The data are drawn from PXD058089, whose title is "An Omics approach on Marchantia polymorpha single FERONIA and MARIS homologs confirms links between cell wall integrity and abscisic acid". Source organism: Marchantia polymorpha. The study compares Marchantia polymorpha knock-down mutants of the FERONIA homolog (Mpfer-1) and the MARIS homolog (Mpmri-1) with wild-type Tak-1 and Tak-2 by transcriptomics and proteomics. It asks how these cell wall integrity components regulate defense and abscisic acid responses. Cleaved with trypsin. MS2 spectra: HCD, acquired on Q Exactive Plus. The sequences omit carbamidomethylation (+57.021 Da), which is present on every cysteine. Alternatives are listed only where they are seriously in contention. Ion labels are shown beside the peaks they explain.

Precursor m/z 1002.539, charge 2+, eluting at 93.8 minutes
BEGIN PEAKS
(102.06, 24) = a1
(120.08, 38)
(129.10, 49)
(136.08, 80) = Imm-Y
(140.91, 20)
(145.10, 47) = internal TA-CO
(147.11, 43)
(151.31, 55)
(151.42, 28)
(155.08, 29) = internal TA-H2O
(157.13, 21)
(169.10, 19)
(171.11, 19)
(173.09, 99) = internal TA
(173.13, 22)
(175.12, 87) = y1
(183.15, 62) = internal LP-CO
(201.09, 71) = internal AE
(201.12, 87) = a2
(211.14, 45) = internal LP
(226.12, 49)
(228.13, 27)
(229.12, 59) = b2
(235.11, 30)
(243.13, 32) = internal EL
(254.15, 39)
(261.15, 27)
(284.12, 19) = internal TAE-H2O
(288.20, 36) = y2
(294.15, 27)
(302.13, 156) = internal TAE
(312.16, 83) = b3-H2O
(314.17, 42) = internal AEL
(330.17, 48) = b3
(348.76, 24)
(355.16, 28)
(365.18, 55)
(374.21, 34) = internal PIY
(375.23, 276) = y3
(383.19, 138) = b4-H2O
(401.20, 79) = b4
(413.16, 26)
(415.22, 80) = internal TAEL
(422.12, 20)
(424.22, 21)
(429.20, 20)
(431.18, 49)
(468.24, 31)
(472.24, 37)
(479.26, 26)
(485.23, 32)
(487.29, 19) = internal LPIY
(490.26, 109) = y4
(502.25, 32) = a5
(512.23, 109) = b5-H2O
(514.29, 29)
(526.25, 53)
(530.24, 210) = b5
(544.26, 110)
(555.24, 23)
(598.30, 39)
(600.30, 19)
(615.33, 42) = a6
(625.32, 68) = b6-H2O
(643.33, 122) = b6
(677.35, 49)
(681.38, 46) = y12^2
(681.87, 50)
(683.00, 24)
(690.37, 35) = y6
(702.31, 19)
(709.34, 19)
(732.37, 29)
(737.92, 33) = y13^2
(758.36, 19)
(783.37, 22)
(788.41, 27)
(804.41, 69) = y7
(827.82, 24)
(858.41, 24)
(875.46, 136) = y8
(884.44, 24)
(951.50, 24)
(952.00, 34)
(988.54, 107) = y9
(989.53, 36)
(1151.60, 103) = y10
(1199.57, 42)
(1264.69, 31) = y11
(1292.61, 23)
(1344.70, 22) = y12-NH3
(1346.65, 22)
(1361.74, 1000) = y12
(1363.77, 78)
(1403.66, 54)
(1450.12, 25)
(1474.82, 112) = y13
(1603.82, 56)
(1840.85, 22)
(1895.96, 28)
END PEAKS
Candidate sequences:
- EVTAELPIYLANSLN(deam)SLR | 99%
Elemental formula: C89H146N22O30
Monoisotopic mass: 2003.0575 Da
Share of listed intensity explained: 68%
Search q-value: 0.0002
Observed mass: 2003.063 Da
Stretches of unproven order: E1-V2, S13-L14